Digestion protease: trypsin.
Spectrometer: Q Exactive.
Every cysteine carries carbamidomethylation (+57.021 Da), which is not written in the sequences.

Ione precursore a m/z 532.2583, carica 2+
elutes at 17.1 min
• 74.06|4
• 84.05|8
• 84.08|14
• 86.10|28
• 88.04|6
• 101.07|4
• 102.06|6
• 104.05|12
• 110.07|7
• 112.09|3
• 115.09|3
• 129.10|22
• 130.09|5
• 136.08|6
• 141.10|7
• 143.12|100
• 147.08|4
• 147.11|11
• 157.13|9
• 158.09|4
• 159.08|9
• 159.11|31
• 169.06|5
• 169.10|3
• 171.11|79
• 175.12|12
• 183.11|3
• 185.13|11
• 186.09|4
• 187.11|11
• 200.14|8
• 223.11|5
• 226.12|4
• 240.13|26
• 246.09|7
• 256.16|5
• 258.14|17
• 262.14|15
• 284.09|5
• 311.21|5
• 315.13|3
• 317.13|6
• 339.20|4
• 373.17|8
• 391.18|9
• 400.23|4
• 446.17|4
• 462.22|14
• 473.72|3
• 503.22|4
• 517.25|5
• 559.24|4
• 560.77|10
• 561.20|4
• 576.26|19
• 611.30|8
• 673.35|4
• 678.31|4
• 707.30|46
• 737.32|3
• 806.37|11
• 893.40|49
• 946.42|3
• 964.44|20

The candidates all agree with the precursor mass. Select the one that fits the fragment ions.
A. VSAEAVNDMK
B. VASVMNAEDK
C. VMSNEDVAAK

B, VASVMNAEDK. Matched b and y ions: 5 for A, 11 for B and 2 for C.

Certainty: very strong
Ion assignments: 84.05 -> E-H2O immonium; 84.08 -> K-NH3 immonium; 88.04 -> D immonium; 102.06 -> E immonium; 104.05 -> M immonium; 129.10 -> y1-H2O; 130.09 -> y1-NH3; 143.12 -> a2; 147.11 -> y1; 158.09 -> internal-NA-CO; 159.08 -> internal-AS; 159.11 -> internal-SV-CO; 169.10 -> internal-SV-H2O; 171.11 -> b2; 186.09 -> internal-NA; 187.11 -> internal-SV; 240.13 -> b3-H2O; 246.09 -> internal-MN; 258.14 -> b3; 262.14 -> y2; 315.13 -> internal-NAE; 317.13 -> internal-MNA; 339.20 -> b4-H2O; 373.17 -> y3-H2O; 391.18 -> y3; 446.17 -> internal-MNAE; 462.22 -> y4; 473.72 -> y9-H2O^2+; 559.24 -> y5-NH3; 576.26 -> y5; 707.30 -> y6; 806.37 -> y7; 893.40 -> y8; 946.42 -> y9-H2O; 964.44 -> y9